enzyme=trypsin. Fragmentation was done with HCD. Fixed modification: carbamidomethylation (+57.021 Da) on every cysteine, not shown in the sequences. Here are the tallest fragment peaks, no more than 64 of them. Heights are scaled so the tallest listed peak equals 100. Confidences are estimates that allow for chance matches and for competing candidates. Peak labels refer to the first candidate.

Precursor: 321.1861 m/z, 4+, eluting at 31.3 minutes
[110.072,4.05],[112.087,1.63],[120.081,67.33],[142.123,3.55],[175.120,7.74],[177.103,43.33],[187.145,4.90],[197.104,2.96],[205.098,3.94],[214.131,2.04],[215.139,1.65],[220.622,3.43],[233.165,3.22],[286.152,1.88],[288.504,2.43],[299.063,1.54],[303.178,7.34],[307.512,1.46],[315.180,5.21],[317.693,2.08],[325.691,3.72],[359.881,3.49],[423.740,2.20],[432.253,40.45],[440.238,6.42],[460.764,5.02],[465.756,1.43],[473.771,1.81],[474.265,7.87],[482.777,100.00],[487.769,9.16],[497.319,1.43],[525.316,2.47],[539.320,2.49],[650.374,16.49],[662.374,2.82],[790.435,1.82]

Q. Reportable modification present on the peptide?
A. No modifications to list.

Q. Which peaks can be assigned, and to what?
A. y(1) (175.12) | y(2) (303.18) | y(3) (440.24) | y(3)++ (220.62) | y(5) (650.37) | y(5)++ (325.69) | y(7)++ (432.25) | y(7)+++ (288.50) | y(8)++ (482.78) | y(9)++ (539.32) | y(9)+++ (359.88) | b(2) (205.10) | y(2)-NH3 (286.15) | y(7)-NH3++ (423.74) | y(8)-H2O++ (473.77) | y(8)-NH3++ (474.27) | a(2) (177.10) | internal LT-CO (187.15) | internal GR (214.13) | internal LT (215.14) | internal TGR (315.18) | Imm-H (110.07) | Imm-R-NH3 (112.09) | Imm-F (120.08)

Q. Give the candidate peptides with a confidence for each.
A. GFLTGRPLHQR [99%]

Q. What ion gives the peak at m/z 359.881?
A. The signal at m/z 359.881 is annotated y(9)+++: the last 9 residues (LTGRPLHQR), charge 3+.

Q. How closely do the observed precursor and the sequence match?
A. m/z calculated: 321.1848. Resulting error: +4.0 ppm.

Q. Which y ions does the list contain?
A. y1, y2, y3, y5, y7, y8 and y9.

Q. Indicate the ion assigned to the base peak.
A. m/z 482.777 is identified as y(8)++, representing the last 8 residues (TGRPLHQR), charge 2+.